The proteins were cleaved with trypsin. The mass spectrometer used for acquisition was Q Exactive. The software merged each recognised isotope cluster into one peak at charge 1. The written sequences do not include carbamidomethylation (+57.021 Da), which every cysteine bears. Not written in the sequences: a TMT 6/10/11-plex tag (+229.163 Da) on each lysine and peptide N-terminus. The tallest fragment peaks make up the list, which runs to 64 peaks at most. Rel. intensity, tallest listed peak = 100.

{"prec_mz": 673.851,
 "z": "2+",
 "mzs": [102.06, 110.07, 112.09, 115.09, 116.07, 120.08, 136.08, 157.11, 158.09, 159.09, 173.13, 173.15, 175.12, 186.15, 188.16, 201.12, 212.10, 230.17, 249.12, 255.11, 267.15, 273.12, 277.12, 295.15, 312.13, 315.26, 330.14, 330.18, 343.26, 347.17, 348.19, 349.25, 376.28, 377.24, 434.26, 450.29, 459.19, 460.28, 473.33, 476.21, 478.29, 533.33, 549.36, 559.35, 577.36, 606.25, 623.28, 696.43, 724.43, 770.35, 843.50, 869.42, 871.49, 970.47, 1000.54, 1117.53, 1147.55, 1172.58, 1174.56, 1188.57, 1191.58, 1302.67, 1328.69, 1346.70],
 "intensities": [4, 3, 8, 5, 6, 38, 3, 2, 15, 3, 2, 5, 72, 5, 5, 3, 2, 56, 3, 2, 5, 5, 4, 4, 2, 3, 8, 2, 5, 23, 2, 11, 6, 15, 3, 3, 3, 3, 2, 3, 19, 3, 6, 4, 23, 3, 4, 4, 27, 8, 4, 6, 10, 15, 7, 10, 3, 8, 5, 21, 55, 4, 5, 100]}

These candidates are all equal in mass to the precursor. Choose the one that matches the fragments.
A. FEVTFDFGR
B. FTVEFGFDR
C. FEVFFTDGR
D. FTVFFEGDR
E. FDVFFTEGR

FTVFFEGDR, option D.

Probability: 99%
Ion assignments: 102.06 imm(E), 112.09 imm(R-NH3), 120.08 imm(F), 157.11 y1-H2O, 158.09 y1-NH3, 173.13 int TV-CO, 175.12 y1, 201.12 int TV, 230.17 cleaved tag, 249.12 int FE-CO, 267.15 int FF-CO, 273.12 y2-NH3, 277.12 int FE, 295.15 int FF, 330.14 y3-NH3, 330.18 int TVF-H2O, 347.17 y3, 348.19 int TVF, 349.25 a1, 377.24 b1, 450.29 a2, 459.19 y4-NH3, 460.28 b2-H2O, 476.21 y4, 478.29 b2, 549.36 a3, 559.35 b3-H2O, 577.36 b3, 606.25 y5-NH3, 623.28 y5, 696.43 a4, 724.43 b4, 770.35 y6, 843.50 a5, 869.42 y7, 871.49 b5, 970.47 y8, 1000.54 b6, 1172.58 b8, 1346.70 parent